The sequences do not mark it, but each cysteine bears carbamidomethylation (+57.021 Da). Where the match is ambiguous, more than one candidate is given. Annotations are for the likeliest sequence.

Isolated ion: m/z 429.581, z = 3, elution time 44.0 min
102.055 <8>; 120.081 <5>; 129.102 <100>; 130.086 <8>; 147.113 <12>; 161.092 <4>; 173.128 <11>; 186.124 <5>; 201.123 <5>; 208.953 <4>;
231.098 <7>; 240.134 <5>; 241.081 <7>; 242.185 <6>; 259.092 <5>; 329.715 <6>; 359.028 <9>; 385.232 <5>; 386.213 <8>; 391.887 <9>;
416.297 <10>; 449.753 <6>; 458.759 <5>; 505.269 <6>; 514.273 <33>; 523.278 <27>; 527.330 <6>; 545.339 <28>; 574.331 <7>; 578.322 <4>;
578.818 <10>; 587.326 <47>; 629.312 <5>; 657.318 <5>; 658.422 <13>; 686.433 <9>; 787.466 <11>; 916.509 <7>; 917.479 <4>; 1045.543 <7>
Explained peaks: 147.113 y1 +K, 416.297 y3 +RL, 545.339 y4 +E, 658.422 y5 +I, 329.715 y5^2+, 787.466 y6 +E, 916.509 y7 +E, 458.759 y7^2+, 1045.543 y8 +E, 523.278 y8^2+, 587.326 y9^2+ +K, 391.887 y9^3+, 242.185 b2 +LK, 629.312 b5 +EEE, 514.273 b8^2+ +IER, 129.102 y1-H2O, 130.086 y1-NH3, 527.330 y4-H2O, 385.232 y6-H2O^2+, 449.753 y7-H2O^2+, 578.322 y9-H2O^2+, 578.818 y9-NH3^2+, 505.269 b8-H2O^2+, 231.098 int(EE-CO), 241.081 int(EE-H2O), 259.092 int(EE), 102.055 E immonium
Candidates, best first: {"LKEEEIERLK": "firm, 99%"}
Molecular formula: C56H99N15O19 | Monoisotopic mass: 1285.7242 Da | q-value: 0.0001 | Source protein: Homer protein homolog 1 (HOMER1, Q86YM7)

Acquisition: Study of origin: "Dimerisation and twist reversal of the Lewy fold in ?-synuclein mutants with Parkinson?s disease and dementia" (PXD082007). Origin (species): Homo sapiens. The sample: material: brain; extract: sarkosyl-insoluble fraction; method: label-free LC-MS/MS, Q Exactive Plus. Proteins were proteolysed with trypsin. Method used for fragmentation: HCD.